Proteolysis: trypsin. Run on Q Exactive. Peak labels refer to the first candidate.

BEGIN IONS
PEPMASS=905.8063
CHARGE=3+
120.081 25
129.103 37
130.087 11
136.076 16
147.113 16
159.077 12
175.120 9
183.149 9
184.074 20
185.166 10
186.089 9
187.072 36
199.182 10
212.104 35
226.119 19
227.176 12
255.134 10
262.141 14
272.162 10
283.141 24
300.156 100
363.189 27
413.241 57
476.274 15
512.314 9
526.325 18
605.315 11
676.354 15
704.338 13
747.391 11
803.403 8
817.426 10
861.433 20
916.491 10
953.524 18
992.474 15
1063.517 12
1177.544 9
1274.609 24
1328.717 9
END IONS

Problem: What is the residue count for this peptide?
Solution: Length: 25 residues.

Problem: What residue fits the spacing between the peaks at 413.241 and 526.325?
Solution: With a residue mass of 113.084, leucine or isoleucine (L/I) matches the gap of 113.084.

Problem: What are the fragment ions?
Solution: 120.08 Imm-F; 129.10 y1-H2O; 130.09 y1-NH3; 147.11 y1; 159.08 a2; 186.09 int(AN); 187.07 b2; 199.18 int(LL-CO); 212.10 int(PN); 227.18 int(LL); 262.14 y2; 272.16 a3; 283.14 int(PNA); 300.16 b3; 363.19 y3; 413.24 b4; 476.27 y4; 526.33 b5; 605.32 y5; 676.35 y6; 747.39 y7; 861.43 y8; 992.47 y9; 1063.52 y10; 1274.61 y12; 1328.72 b12

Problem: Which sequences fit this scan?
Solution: DALLLVFANKQDLPNAMNAAEITDK (99%)

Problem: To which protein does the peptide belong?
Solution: ADP-ribosylation factor (NCU08340, Q7RVM2), residues 121 to 145.

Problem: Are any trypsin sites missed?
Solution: 1, namely after K10.

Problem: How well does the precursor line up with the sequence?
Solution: Using the theoretical m/z of 905.8056, one obtains an error of +0.8 ppm.